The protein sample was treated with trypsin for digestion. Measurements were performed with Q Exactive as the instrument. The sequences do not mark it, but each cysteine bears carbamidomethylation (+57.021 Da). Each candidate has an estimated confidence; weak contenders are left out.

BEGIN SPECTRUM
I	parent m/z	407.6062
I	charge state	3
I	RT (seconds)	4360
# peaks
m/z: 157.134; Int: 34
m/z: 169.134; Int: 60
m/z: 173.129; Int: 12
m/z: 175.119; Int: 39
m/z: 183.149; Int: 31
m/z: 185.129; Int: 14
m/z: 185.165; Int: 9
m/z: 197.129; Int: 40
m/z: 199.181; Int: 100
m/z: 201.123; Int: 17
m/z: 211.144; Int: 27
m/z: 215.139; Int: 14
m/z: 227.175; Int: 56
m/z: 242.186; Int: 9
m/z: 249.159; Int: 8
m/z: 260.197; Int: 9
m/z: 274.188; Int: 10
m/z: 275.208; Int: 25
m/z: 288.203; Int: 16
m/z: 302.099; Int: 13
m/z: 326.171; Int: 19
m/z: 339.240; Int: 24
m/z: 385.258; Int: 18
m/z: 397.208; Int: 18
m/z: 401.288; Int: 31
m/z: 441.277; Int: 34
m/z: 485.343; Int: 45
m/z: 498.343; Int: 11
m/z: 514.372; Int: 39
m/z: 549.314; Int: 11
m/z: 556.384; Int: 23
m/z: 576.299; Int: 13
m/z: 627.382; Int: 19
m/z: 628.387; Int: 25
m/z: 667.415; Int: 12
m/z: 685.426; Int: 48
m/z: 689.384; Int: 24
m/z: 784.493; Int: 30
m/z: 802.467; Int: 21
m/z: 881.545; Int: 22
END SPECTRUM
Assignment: IILPVEAPIKK
Confidence in the match: almost certain
PTMs: none
Formula: C59H105N13O14
Intensity explained: 44%
Cleavages seen: 7 of 10
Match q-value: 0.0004
Fragment assignments:
199.181: a2
227.175: b2
685.426: y6
485.343: y4
441.277: y8++
784.493: y7
275.208: y2
339.240: int. PIK
556.384: y5
881.545: y8
326.171: int. PVE
397.208: int. PVEA
667.415: y6-H2O